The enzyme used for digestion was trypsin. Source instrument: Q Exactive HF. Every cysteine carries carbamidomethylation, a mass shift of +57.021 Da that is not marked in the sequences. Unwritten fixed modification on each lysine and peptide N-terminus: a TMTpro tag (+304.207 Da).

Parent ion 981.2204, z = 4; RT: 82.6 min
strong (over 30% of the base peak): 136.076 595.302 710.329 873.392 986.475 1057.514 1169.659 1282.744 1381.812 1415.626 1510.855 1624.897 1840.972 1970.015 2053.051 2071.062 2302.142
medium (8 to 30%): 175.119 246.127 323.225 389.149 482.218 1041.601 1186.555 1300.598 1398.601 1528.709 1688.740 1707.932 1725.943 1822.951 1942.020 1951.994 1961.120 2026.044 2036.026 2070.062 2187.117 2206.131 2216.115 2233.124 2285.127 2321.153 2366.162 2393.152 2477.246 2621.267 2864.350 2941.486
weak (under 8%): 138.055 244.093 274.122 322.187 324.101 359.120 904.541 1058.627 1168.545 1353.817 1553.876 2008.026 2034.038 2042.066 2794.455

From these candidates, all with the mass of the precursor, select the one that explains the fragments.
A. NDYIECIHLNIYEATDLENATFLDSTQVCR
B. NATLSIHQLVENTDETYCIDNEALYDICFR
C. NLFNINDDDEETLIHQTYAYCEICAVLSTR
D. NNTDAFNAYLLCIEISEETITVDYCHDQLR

Answer: B, NATLSIHQLVENTDETYCIDNEALYDICFR.

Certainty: 0.99
Ion assignments: 136.076 (Y immonium) | 175.119 (y1) | 244.093 (int. EN) | 246.127 (int. CI-CO) | 274.122 (int. CI) | 322.187 (y2) | 324.101 (int. YC) | 359.120 (int. DNE) | 389.149 (int. CID) | 482.218 (y3) | 595.302 (y4) | 710.329 (y5) | 873.392 (y6) | 904.541 (b6) | 986.475 (y7) | 1041.601 (b7) | 1057.514 (y8) | 1168.545 (y29^3) | 1169.659 (b8) | 1186.555 (y9) | 1282.744 (b9) | 1300.598 (y10) | 1353.817 (a10) | 1381.812 (b10) | 1398.601 (y11-NH3) | 1415.626 (y11) | 1510.855 (b11) | 1528.709 (y12) | 1624.897 (b12) | 1688.740 (y13) | 1707.932 (b13-H2O) | 1725.943 (b13) | 1822.951 (b14-H2O) | 1840.972 (b14) | 1942.020 (a15) | 1951.994 (b15-H2O) | 1970.015 (b15) | 2053.051 (b16-H2O) | 2071.062 (b16) | 2216.115 (b17-H2O)